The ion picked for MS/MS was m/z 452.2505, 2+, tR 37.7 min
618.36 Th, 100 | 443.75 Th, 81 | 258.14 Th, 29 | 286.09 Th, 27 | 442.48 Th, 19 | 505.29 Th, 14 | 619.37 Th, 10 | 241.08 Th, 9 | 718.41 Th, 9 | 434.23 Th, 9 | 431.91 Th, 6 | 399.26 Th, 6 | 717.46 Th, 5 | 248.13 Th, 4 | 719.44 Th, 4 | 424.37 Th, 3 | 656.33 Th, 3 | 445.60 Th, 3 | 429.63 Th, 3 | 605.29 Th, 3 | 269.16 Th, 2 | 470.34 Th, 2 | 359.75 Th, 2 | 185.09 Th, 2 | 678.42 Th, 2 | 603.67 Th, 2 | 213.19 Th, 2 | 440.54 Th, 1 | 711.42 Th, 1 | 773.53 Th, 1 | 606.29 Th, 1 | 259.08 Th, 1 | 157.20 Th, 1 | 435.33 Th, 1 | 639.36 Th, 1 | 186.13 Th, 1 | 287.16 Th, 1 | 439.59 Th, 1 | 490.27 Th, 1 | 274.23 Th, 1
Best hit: WVLAGETK
Reliability: near certain, 99%
Modified residues: none; Calculated mass: 902.4862 Da; Cleavages seen: 5 of 7; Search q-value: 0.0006; Protein match: Zinc-ribbon domain-containing protein (SAMN02745229_03081, A0A1M6B3I8); Residues: 477-484; Order taken from the database: G5-E6, T7-K8
Assigned peaks:
618.36 Th, 100 <y6> | 443.75 Th, 81 <?> | 258.14 Th, 29 <a2> | 286.09 Th, 27 <b2> | 442.48 Th, 19 <?> | 505.29 Th, 14 <y5> | 619.37 Th, 10 <y6 M+1> | 241.08 Th, 9 <?> | 718.41 Th, 9 <?> | 434.23 Th, 9 <y4> | 431.91 Th, 6 <?> | 399.26 Th, 6 <b3> | 717.46 Th, 5 <y7> | 248.13 Th, 4 <y2> | 719.44 Th, 4 <?> | 424.37 Th, 3 <?> | 656.33 Th, 3 <b6> | 445.60 Th, 3 <?> | 429.63 Th, 3 <?> | 605.29 Th, 3 <?> | 269.16 Th, 2 <b2-NH3> | 470.34 Th, 2 <b4> | 359.75 Th, 2 <?> | 185.09 Th, 2 <?> | 678.42 Th, 2 <?> | 603.67 Th, 2 <?> | 213.19 Th, 2 <?> | 440.54 Th, 1 <?> | 711.42 Th, 1 <?> | 773.53 Th, 1 <?> | 606.29 Th, 1 <?> | 259.08 Th, 1 <?> | 157.20 Th, 1 <?> | 435.33 Th, 1 <y4 M+1> | 639.36 Th, 1 <?> | 186.13 Th, 1 <?> | 287.16 Th, 1 <?> | 439.59 Th, 1 <?> | 490.27 Th, 1 <?> | 274.23 Th, 1 <?>

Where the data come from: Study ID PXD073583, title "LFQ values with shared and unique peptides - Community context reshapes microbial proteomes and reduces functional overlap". Sample details: medium: YCFA medium. Proteolytic enzyme: trypsin. The technique used to fragment the peptides was CID. MS2 resolution: low (0.5 m/z tolerance).